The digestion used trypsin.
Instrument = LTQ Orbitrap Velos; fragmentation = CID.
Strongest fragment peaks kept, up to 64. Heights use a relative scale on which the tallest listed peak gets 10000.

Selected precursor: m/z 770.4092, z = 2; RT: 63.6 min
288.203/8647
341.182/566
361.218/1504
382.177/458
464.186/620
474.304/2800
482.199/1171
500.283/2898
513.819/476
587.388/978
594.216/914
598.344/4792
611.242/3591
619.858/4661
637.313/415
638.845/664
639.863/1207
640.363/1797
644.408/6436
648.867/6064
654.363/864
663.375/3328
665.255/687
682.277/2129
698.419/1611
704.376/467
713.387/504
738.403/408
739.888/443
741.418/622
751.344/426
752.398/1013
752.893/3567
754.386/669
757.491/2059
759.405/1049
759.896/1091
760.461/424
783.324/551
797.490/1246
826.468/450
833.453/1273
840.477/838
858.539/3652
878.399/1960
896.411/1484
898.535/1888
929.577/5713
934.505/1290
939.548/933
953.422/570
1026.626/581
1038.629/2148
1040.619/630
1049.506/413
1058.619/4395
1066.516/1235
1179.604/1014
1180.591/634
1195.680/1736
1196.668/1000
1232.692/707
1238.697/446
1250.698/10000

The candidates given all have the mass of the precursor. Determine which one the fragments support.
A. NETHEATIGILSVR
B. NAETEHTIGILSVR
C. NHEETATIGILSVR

A
b and y ions matched in the spectrum: 20 for A, 13 for B and 15 for C.

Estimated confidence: confident, 99%
Peak annotations:
361.218: y3+
474.304: y4+
587.388: y5+
644.408: y6+
757.491: y7+
858.539: y8+
929.577: y9+
1058.619: y10+
1195.680: y11+
598.344: y11++
648.867: y12++
713.387: y13++
482.199: b4+
611.242: b5+
682.277: b6+
783.324: b7+
896.411: b8+
953.422: b9+
1066.516: b10+
1179.604: b11+
639.863: y12-H2O++
704.376: y13-H2O++
464.186: b4-H2O+
594.216: b5-NH3+
665.255: b6-NH3+
878.399: b8-H2O+
640.363: y12-H2O++ M+1